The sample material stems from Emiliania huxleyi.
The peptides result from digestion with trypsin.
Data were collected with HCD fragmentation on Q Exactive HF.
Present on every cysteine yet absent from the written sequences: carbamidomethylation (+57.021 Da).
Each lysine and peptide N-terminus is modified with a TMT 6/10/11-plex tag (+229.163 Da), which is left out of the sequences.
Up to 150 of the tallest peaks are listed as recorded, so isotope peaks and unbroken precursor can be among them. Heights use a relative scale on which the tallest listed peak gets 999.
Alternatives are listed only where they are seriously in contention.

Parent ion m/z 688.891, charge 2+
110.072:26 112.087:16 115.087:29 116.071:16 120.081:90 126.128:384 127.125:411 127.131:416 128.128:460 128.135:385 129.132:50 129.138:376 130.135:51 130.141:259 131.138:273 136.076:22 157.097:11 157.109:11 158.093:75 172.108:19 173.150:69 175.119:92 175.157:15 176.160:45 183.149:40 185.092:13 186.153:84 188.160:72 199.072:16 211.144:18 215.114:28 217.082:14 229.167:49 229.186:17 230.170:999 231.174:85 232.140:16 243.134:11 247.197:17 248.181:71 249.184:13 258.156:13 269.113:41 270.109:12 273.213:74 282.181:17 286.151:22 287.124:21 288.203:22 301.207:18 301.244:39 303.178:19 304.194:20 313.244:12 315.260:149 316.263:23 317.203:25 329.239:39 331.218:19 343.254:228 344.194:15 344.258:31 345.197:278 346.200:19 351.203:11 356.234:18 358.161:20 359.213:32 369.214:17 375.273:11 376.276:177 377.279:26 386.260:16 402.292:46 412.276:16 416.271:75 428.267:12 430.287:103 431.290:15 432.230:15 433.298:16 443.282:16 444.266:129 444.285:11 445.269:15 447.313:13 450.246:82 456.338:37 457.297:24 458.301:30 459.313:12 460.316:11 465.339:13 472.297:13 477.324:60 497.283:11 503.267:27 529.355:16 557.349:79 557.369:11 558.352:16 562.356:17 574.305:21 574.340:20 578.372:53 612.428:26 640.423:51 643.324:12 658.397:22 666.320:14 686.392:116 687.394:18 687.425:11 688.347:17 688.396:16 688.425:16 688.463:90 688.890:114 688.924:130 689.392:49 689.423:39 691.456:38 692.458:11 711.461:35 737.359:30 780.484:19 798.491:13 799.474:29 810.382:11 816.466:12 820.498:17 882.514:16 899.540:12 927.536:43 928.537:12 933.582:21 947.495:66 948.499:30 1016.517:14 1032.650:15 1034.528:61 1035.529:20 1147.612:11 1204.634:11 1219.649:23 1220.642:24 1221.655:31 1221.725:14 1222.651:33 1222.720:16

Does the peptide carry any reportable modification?
Negative.

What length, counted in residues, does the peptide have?
Number of residues: 11.

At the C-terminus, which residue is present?
That is arginine (R).

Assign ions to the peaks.
175.119 (y1), 232.140 (y2), 303.178 (y3), 450.246 (y4), 666.320 (y6), 737.359 (y7), 947.495 (y9), 1034.528 (y10), 343.254 (b1), 430.287 (b2), 640.423 (b4), 711.461 (b5), 798.491 (b6), 927.536 (b7), 157.109 (y1-H2O), 158.093 (y1-NH3), 215.114 (y2-NH3), 286.151 (y3-NH3), 1016.517 (y10-H2O), 412.276 (b2-H2O), 780.484 (b6-H2O), 315.260 (a1), 402.292 (a2), 612.428 (a4), 899.540 (a7), 688.890 (precursor++), 282.181 (int(PIA)), 369.214 (int(SPIA)), 112.087 (immonium R-NH3), 120.081 (immonium F), 230.170 (cleaved tag), 126.128 (tag reporter), 127.125 (tag reporter), 127.131 (tag reporter), 128.128 (tag reporter), 128.135 (tag reporter), 129.132 (tag reporter), 129.138 (tag reporter), 130.135 (tag reporter), 130.141 (tag reporter), 131.138 (tag reporter), 231.174 (cleaved tag 13C), 316.263 (a1 13C), 344.258 (b1 13C), 431.290 (b2 13C), 689.392 (precursor++ 13C), 928.537 (b7 13C), 948.499 (y9 13C), 1035.529 (y10 13C)

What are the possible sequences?
LSPIASEFAGR [0.99]

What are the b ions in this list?
b1, b2, b4, b5, b6 and b7.